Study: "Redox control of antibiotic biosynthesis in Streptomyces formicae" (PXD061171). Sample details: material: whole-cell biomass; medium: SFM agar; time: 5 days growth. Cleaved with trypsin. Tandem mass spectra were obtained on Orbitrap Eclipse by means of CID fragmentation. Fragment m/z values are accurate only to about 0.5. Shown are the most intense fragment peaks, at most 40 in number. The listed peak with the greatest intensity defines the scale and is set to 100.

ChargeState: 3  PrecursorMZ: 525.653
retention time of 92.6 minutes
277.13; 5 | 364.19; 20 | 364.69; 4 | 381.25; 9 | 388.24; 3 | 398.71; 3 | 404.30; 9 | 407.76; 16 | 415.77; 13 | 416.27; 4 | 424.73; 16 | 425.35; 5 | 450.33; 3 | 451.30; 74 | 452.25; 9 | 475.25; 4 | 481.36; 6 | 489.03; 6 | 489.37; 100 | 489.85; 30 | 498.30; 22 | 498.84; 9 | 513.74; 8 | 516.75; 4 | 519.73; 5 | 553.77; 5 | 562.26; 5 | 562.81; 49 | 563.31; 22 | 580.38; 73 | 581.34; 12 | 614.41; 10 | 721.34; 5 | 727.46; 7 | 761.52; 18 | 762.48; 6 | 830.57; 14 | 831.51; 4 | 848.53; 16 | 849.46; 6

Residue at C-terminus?
Lysine, K.

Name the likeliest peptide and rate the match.
(tmtpro)-VPLFSFEK(tmtpro), 0.99

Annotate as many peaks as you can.
364.19 y3++; 381.25 b4++; 398.71 y4-H2O++; 404.30 b1; 407.76 y4++; 415.77 b5-H2O++; 424.73 b5++; 451.30 y1; 452.25 y1 13C; 481.36 y5++; 489.37 b6-H2O++; 498.30 b6++; 562.81 b7++; 580.38 y2; 581.34 y2 13C; 614.41 b3; 727.46 y3; 761.52 b4; 762.48 b4 13C; 830.57 b5-H2O; 831.51 b5-H2O 13C; 848.53 b5; 849.46 b5 13C

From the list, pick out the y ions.
y1, y2, y3, y4 and y5.